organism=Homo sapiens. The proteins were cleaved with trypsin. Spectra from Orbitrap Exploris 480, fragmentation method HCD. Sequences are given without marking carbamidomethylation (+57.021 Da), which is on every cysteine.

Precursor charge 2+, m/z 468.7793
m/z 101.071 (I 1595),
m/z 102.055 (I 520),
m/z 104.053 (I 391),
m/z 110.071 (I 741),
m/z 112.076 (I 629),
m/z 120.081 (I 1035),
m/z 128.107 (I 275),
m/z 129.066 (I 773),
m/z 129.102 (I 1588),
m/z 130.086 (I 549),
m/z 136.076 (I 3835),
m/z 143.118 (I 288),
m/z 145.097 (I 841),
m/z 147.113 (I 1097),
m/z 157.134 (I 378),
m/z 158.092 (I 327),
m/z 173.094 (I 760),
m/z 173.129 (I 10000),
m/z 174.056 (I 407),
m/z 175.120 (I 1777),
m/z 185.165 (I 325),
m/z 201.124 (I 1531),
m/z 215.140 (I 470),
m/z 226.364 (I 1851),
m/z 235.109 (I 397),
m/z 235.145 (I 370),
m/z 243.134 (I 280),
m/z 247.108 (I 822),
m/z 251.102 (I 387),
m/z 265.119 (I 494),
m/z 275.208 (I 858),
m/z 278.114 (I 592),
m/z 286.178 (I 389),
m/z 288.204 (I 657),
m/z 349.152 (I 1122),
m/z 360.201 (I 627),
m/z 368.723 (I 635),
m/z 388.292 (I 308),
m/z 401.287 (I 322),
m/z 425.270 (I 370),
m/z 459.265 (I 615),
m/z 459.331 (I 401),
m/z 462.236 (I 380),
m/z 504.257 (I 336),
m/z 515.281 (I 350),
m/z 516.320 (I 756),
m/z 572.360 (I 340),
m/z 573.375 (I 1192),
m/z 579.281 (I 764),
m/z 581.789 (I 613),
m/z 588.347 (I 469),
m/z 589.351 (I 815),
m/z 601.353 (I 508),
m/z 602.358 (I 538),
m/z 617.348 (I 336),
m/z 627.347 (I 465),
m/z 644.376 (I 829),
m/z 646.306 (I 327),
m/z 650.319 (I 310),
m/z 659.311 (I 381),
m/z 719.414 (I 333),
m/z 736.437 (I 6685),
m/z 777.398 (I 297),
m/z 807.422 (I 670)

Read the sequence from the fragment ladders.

Precursor (2+) at m/z 468.7793: neutral mass 935.544 Da.

y ions in order from the C-terminus, measured from water plus a proton (19.018):
y1 147.113: +128.095 = K
y2 275.208: +128.095 = K
y3 388.292: +113.084 = L/I
y4 459.331: +71.039 = A
y5 573.375: +114.044 = N
y6 736.437: +163.062 = Y
How far from the last y ion to MH+? 200.11 = a gap that fits L/I + S, or T + V (order open)

Combined: <200.11>YNALKK. These steps give only the mass of each gap. Each L may be isoleucine.

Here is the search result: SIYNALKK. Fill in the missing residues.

200.11 Da is SI, whose residues add up to 200.116.
Calculated mass 935.544 Da; observed 935.544 Da.

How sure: confident
What each peak is: 147.11 is y1 +K, 275.21 is y2 +K, 388.29 is y3 +L, 459.33 is y4 +A, 573.38 is y5 +N, 736.44 is y6 +Y, 368.72 is y6^2, 425.27 is y7^2 +I, 201.12 is b2 +SI, 129.10 is y1-H2O, 130.09 is y1-NH3, 719.41 is y6-NH3, 173.13 is a2, 278.11 is int(YN), 349.15 is int(YNA), 462.24 is int(IYNA), 136.08 is Y immonium